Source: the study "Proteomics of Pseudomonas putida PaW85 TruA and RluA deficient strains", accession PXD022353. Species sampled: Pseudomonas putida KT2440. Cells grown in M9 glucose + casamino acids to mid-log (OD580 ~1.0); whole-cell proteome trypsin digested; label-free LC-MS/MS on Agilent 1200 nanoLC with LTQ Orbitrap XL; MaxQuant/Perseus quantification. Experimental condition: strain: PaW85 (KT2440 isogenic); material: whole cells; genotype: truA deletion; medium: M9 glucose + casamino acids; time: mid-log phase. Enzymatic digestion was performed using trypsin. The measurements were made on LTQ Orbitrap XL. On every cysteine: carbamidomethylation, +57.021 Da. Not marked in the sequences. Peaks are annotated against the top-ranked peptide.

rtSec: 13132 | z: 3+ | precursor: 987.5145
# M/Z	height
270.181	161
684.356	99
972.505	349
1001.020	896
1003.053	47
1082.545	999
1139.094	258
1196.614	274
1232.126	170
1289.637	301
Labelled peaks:
ion	m/z
y18(2+)	972.505
y19(2+)	1001.020
y20(2+)	1082.545
y21(2+)	1139.094
y22(2+)	1196.614
y23(2+)	1232.126
y24(2+)	1289.637
b3	270.181
b7	684.356
Assignment: VGILDADIYGPSQGVMFGIAEGTRPQIR, 90%
Elemental formula: C131H210N36O40S; Share of listed intensity explained: 99%; Bond coverage: 8 of 27; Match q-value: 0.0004; Taxon: Pseudomonas putida; Neutral mass: 2959.522 Da